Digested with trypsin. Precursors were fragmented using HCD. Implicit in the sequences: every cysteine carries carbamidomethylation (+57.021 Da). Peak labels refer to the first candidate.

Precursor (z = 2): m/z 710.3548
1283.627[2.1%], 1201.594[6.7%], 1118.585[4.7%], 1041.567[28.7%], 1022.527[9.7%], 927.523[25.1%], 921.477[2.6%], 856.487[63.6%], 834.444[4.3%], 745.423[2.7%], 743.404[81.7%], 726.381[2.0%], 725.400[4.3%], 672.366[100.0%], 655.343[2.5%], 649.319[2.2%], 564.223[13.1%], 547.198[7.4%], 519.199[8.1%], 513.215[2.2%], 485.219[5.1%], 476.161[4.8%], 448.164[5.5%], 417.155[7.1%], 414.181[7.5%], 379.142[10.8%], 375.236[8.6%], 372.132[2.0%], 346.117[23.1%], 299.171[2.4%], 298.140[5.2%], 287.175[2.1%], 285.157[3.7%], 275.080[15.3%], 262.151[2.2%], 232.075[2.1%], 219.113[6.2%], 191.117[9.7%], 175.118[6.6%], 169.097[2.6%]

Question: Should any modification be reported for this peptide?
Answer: Modifications to report: none.

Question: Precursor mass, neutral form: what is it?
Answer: First m/z − 1.00728, then × 2: 1418.695 Da.

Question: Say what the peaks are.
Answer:
* 672.366 = y6
* 743.404 = y7
* 856.487 = y8
* 1041.567 = y10
* 927.523 = y9
* 346.117 = int ACN
* 275.080 = int CN
* 564.223 = b5
* 379.142 = b3
* 191.117 = a2
* 375.236 = y3
* 547.198 = b5-NH3
* 417.155 = int ACNA
* 1201.594 = y11
* 175.118 = y1
* 219.113 = b2
* 298.140 = int PAE
* 476.161 = b4-NH3
* 169.097 = int AP
* 655.343 = y6-NH3
* 299.171 = int NAL
* 262.151 = y2
* 232.075 = int AC
* 726.381 = y7-NH3

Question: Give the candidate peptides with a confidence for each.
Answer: FACNALAPAEISR
Confidence: 99%
Apparently also in the isolation window: INGITSPNAYTLR (2+), giving b3 285.157, y7 834.444, y8 921.477, y9 1022.527